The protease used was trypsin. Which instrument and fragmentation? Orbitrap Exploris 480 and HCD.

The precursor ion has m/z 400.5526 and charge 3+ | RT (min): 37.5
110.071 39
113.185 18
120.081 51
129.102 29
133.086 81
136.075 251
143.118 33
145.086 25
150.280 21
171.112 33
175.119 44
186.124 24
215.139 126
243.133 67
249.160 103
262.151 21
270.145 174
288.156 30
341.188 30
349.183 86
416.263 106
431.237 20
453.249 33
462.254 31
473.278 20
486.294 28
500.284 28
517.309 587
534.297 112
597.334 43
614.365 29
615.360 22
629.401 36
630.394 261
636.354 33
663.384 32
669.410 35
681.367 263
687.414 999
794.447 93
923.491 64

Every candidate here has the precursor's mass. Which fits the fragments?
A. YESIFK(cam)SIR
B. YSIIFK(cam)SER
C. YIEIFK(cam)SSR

Chosen: C (YIEIFK(cam)SSR). Counting the matched b and y ions gives 1 for A, 1 for B and 9 for C.

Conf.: highly likely, 90%
Matched peaks: 120.081 is immonium F | 136.075 is immonium Y | 175.119 is y1 | 249.160 is a2 | 262.151 is y2 | 341.188 is y5^2 | 349.183 is y3 | 453.249 is y7-18^2 | 462.254 is y7^2 | 534.297 is y4 | 681.367 is y5 | 794.447 is y6 | 923.491 is y7